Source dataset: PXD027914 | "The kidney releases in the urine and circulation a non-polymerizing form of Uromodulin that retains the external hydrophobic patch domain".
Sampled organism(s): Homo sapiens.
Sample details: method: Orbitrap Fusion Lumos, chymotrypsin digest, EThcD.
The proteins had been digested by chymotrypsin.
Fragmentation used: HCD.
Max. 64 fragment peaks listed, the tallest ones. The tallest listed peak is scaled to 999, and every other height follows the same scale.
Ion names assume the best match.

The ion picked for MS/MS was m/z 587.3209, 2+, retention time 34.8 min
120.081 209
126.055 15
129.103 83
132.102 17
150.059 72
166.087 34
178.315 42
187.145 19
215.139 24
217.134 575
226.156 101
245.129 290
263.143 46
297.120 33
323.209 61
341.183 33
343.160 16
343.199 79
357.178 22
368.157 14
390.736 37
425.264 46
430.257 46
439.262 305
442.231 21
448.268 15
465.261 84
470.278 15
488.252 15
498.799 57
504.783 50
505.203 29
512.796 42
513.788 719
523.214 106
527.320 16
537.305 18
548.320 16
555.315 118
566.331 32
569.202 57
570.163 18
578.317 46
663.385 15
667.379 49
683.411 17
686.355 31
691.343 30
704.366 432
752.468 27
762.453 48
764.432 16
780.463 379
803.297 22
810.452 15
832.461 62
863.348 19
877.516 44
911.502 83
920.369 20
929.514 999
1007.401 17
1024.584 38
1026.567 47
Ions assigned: [(120.081, "imm(F)"), (150.059, "y1+"), (187.145, "int(TL-CO)"), (215.139, "int(TL)"), (217.134, "a2+"), (226.156, "int(PK)"), (245.129, "b2+"), (263.143, "y2+"), (323.209, "int(PPK)"), (341.183, "int(PKD)"), (442.231, "int(PKDT)"), (465.261, "y8++"), (470.278, "b4+"), (504.783, "y9-H2O++"), (512.796, "b9++"), (513.788, "y9++"), (555.315, "int(PKDTL)"), (566.331, "int(PKPKD)"), (578.317, "parent-H2O++"), (663.385, "int(PPKPKD)"), (667.379, "int(PKPKDT)"), (686.355, "y6-H2O+"), (704.366, "y6+"), (810.452, "b7+"), (832.461, "y7+"), (911.502, "b8+"), (929.514, "y8+"), (1024.584, "b9+"), (1026.567, "y9+")]
Best hit: FPPKPKDTLM
Assignment confidence: near certain
Modifications: none; Chemical formula: C55H88N12O14S; Calculated monoisotopic mass: 1172.6264 Da; Error: +0.7 ppm; Explained intensity: 71%; Cleavages seen: 7 of 9; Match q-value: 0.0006; Cleavage: one end was not made by the enzyme; Residues the ladder does not order: P5-D7